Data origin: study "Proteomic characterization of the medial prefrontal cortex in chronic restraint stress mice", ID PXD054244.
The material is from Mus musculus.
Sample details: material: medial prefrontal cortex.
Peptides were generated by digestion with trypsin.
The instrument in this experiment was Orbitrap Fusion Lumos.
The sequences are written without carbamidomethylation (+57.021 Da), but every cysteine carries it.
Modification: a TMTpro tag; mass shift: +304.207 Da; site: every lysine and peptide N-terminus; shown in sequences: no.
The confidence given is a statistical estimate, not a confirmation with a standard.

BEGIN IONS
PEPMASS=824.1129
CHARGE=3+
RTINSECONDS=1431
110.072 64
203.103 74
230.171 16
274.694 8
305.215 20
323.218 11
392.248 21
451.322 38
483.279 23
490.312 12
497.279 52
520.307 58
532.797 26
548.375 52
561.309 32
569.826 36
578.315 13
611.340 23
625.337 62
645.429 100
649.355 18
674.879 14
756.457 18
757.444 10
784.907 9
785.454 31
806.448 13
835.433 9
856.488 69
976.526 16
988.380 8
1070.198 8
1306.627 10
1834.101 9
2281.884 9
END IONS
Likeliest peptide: SQPPAAHAGQVYGEQPPK (confidence 0.90)
PTMs: only the fixed ones | Molecular formula: C98[13C]14H174N26[15N]4O32 | Calculated monoisotopic mass: 2469.3262 Da | Matched intensity: 68% | Bonds covered: 11 of 17 | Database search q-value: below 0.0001 | Species: Mus musculus
Fragment assignments: y1 (451.322), y2 (548.375), y2^2 (274.694), y3 (645.429), y3^2 (323.218), b1 (392.248), b2 (520.307), b5 (785.454), b6 (856.488), b7^2 (497.279), b8^2 (532.797), b9^2 (561.309), b10^2 (625.337), y4-NH3 (756.457), b7-NH3 (976.526), H immonium (110.072), intact tag (305.215)